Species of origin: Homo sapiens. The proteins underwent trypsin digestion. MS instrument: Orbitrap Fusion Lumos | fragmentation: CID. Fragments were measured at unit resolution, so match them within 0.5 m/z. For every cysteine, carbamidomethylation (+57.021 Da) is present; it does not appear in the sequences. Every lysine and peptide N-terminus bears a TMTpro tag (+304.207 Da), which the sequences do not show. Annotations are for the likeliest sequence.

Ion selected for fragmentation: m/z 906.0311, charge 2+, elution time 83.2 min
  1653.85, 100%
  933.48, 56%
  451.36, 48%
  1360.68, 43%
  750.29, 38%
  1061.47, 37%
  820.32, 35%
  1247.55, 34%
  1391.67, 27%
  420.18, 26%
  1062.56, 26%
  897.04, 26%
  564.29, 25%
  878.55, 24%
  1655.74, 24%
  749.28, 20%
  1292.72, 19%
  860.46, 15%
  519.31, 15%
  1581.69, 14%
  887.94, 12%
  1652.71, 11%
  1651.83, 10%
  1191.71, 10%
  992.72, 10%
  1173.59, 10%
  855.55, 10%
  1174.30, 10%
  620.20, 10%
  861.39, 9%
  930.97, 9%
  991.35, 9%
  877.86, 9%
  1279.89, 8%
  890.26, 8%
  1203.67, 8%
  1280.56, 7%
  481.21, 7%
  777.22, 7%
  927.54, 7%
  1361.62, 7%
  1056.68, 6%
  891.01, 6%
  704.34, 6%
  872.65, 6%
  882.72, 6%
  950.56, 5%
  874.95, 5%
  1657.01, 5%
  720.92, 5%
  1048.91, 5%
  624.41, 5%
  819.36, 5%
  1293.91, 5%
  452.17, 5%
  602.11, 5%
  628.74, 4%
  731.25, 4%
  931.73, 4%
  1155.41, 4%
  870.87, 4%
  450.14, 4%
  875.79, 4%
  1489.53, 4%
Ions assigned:
451.36	y1
564.29	y2
750.29	y3
878.55	y4
1062.56	y6
1191.71	y7
1292.72	y8
1391.67	y9
420.18	b1
519.31	b2
620.20	b3
749.28	b4
820.32	b5
933.48	b6
1061.47	b7
1247.55	b8
1360.68	b9
860.46	y4-H2O
1173.59	y7-H2O
731.25	b4-H2O
897.04	precursor-H2O^2
452.17	y1 iso1
1293.91	y8 iso1
1361.62	b9 iso1
Best hit: DVTEAIQWIK (firm)
Monoisotopic mass: 1810.0486 Da; Precursor mass error: -0.5 ppm; Cleavages seen: 9 of 9; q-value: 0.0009; Precursor neutral mass: 1810.048 Da